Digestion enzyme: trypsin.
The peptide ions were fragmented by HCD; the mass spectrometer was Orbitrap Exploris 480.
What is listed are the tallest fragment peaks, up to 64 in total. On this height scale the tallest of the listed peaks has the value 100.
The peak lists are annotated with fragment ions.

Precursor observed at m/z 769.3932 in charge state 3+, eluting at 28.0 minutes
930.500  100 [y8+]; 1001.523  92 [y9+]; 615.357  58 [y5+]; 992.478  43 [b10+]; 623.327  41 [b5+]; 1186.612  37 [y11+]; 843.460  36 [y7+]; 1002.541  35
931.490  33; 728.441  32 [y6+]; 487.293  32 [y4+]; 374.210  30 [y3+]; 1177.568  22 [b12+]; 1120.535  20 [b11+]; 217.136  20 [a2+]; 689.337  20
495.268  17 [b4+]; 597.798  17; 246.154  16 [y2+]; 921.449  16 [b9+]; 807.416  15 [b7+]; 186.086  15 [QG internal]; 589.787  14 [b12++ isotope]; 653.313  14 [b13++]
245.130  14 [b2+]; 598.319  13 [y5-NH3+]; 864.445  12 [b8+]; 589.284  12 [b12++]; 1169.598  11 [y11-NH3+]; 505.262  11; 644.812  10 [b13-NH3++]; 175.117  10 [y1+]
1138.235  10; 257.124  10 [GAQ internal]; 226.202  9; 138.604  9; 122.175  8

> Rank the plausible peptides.
IMIHQPSGGAQGQASDIQIQAR [0.99]

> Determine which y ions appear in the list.
y1, y2, y3, y4, y5, y6, y7, y8, y9 and y11.